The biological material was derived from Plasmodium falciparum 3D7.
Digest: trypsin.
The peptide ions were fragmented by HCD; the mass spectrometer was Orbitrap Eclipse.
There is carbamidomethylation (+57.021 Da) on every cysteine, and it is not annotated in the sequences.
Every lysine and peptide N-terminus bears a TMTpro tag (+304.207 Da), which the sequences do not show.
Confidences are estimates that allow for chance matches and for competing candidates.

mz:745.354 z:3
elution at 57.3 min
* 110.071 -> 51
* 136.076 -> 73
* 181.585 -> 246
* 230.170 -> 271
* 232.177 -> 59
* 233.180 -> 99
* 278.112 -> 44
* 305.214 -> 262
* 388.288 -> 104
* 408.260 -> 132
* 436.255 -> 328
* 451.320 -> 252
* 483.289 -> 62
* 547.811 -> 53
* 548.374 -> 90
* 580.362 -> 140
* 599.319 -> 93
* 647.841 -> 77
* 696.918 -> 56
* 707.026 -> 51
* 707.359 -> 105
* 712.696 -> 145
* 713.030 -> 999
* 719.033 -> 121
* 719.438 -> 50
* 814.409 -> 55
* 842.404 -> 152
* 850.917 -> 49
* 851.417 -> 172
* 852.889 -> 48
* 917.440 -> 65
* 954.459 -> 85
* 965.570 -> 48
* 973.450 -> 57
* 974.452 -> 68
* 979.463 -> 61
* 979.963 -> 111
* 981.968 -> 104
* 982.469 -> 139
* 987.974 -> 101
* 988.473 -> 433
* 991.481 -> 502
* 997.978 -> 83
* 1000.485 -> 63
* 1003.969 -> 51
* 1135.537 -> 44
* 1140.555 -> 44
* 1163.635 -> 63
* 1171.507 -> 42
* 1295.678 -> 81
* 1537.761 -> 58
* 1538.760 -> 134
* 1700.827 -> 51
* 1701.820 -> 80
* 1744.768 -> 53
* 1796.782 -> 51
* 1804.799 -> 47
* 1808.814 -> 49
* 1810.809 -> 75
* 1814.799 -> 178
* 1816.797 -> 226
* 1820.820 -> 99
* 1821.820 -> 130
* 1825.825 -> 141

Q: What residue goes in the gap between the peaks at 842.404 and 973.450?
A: The gap comes to 131.046. The residue that fits is methionine (M), residue mass 131.040.

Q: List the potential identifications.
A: MYNEMS(+79.97)ETQREK
Reliability: 99%
Close rivals: none in contention

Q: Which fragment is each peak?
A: y1 = 451.320, y2 = 580.362, y5 = 965.570, y5 2+ = 483.289, y6 2+ = 547.811, b1 = 436.255, b2 = 599.319, b4 = 842.404, b5 = 973.450, y3-NH3 = 719.438, y7-H3PO4 = 1163.635, y8-H3PO4 2+ = 647.841, y10-H3PO4 = 1537.761, y11-H3PO4 = 1700.827, y11-H3PO4 2+ = 850.917, b7-H3PO4 = 1171.507, a1 = 408.260, a4 = 814.409, precursor-H3PO4 3+ = 712.696, Imm-Y = 136.076, tag ion = 305.214, b5 iso1 = 974.452, y11-H3PO4 iso1 = 1701.820

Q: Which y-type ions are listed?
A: y1, y2, y5 and y6.

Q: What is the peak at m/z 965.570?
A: m/z 965.570 is assigned as y5, that is, the last 5 residues (TQREK), charge 1+.